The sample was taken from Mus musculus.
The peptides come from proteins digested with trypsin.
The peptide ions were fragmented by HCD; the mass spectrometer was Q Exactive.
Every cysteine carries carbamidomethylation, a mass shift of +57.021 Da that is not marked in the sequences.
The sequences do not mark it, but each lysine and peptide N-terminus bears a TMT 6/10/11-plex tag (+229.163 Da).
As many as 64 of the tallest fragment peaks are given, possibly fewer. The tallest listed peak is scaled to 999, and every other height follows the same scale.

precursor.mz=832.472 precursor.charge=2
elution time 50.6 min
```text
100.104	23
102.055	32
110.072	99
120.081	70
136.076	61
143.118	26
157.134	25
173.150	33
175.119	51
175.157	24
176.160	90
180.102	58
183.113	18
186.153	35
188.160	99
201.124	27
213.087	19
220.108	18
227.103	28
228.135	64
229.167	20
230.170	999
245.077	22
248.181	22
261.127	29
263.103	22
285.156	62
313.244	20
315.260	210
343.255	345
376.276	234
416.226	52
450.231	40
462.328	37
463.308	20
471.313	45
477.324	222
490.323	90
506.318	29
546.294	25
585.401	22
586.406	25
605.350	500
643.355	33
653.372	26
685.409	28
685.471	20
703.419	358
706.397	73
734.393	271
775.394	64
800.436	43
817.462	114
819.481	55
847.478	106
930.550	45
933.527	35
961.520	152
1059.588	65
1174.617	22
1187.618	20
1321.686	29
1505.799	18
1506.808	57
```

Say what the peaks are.
102.055 (imm E); 120.081 (imm F); 227.103 (int. PE); 228.135 (int. IN); 230.170 (tag ion); 245.077 (int. DE); 263.103 (int. FD); 315.260 (a1); 343.255 (b1); 376.276 (y1); 462.328 (a2); 477.324 (y2); 490.323 (b2); 605.350 (b3); 685.409 (y4-H2O); 703.419 (y4); 706.397 (a4); 734.393 (b4); 800.436 (y5-NH3); 817.462 (y5); 819.481 (a5); 847.478 (b5); 930.550 (y6); 933.527 (a6); 961.520 (b6); 1059.588 (y7); 1174.617 (y8); 1187.618 (b8); 1321.686 (y9)

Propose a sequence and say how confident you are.
- LFDEINPETK (confidence 99%)

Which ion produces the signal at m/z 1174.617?
m/z 1174.617 is identified as y8, representing the last 8 residues (DEINPETK), charge 1+.

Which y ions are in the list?
y1, y2, y4, y5, y6, y7, y8 and y9.

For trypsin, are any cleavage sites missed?
It has none.